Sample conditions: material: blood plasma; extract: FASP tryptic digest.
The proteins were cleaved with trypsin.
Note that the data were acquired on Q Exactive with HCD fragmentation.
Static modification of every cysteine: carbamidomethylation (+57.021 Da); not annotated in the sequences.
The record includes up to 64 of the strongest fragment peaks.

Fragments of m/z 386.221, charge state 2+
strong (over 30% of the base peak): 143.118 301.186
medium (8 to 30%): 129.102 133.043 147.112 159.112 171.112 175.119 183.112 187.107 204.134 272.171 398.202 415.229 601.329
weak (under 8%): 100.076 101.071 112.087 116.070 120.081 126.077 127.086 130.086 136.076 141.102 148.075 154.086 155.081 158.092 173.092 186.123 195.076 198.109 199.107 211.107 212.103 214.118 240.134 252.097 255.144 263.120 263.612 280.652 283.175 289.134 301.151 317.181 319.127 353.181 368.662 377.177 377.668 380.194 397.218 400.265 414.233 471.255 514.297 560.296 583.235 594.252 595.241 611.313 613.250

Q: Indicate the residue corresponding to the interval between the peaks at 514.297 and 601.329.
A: The match is serine (S): gap 87.032, residue mass 87.032.

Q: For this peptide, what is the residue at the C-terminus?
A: The residue is lysine (K).

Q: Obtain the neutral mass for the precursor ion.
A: 770.427 Da, i.e. (m/z − 1.00728) × 2.

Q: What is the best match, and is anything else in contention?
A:
* AVSVNPGK: 0.99

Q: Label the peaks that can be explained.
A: int(PG-CO) = 127.086, y1-H2O = 129.102, y1-NH3 = 130.086, a2 = 143.118, y1 = 147.112, int(PG) = 155.081, b2 = 171.112, y2-H2O = 186.123, y2-NH3 = 187.107, y2 = 204.134, int(NP) = 212.103, int(VN) = 214.118, b3-H2O = 240.134, y3-H2O = 283.175, int(SVN) = 301.151, y3 = 301.186, y4-H2O = 397.218, y4-NH3 = 398.202, y4 = 415.229, b5 = 471.255, y5 = 514.297, y6 = 601.329

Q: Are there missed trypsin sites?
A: No, none.